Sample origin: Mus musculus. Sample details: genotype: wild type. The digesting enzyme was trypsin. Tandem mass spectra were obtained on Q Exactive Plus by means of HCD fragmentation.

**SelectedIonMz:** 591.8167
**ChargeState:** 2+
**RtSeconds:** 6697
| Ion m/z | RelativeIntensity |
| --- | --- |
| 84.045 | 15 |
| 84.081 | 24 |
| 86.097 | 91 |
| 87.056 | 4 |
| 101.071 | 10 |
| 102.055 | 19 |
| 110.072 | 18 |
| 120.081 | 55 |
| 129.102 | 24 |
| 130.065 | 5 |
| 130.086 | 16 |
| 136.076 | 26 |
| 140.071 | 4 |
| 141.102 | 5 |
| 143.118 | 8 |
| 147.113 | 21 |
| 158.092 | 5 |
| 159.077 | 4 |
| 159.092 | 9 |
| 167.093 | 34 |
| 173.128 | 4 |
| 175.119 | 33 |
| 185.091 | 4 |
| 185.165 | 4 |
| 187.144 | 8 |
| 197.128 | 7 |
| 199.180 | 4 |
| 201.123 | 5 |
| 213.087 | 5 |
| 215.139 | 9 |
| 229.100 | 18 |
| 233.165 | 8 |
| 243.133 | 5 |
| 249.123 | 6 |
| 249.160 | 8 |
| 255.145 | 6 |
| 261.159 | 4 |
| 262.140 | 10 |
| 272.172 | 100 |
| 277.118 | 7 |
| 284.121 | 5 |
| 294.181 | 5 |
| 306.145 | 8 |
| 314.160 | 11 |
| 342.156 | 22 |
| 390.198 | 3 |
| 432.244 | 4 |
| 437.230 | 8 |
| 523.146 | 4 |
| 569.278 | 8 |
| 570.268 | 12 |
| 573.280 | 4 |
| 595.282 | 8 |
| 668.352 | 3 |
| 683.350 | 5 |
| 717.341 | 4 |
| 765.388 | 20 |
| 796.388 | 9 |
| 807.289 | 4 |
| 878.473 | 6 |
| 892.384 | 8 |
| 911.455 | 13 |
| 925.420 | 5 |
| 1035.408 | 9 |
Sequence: H[Carbamidomethyl]FLDIIDPR (uncertain, 45%); else [Carbamidomethyl]-HFLDIIDPR (outside chance, 15%)
Peak labels (first sequence): 272.172 y2+, 86.097 imm(L/I), 120.081 imm(F), 167.093 a1+, 175.119 y1+, 342.156 b2+, 110.072 imm(H), 911.455 b7+, 570.268 b4+, 314.160 a2+, 233.165 FL-CO internal, 437.230 b3-H2O+, 255.145 y2-NH3+, 158.092 y1-NH3+, 213.087 DP internal, 683.350 b5+, 185.091 DP-CO internal, 261.159 FL internal